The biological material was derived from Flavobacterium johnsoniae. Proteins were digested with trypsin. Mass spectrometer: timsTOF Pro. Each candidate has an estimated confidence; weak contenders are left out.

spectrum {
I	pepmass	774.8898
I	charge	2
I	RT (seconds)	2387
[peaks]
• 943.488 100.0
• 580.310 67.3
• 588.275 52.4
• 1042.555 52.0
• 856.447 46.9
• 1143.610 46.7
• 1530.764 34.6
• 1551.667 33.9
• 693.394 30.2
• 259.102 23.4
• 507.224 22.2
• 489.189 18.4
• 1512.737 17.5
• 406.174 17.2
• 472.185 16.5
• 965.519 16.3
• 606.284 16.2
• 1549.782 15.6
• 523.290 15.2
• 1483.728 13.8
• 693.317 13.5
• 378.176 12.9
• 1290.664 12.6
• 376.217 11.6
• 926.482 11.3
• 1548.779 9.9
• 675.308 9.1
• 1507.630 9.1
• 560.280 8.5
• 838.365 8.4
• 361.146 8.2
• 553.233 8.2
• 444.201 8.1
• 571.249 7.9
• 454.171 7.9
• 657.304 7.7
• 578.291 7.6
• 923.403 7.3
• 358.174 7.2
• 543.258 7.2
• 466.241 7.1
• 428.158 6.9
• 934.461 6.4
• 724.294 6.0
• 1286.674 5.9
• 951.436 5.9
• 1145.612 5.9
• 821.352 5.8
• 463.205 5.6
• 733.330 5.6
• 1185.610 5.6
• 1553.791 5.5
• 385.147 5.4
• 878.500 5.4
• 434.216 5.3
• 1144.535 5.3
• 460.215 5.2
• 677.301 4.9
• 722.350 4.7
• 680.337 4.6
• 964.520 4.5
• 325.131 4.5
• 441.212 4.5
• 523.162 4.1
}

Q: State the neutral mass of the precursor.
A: Multiplying (m/z − 1.00728) by 2 gives a neutral mass of 1547.765 Da.

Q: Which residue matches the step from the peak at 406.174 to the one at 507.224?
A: Subtraction gives 101.050, which matches the residue mass of threonine (T) (101.048).

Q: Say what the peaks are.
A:
y3 +QTK: 376.217
y4 +F: 523.290
y5 +G: 580.310
y6 +I: 693.394
y7 +Y: 856.447
y8 +S: 943.488
y9 +V: 1042.555
y10 +T: 1143.610
y11 +F: 1290.664
b3 +SGN: 259.102
b4 +F: 406.174
b5 +T: 507.224
b6 +V: 606.284
b7 +S: 693.317
b6-H2O: 588.275
b7-H2O: 675.308
b8-H2O: 838.365
a4: 378.176
a6: 578.291

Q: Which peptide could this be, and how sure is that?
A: SGNFTVSYIGFQTK
Probability: 99%

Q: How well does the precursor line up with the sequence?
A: The m/z calculates to 774.8883, so the error is +2.0 ppm.

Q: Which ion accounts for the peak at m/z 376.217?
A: m/z 376.217 represents y3, namely the last 3 residues (QTK), charge 1+.

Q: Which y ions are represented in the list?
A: y3, y4, y5, y6, y7, y8, y9, y10 and y11.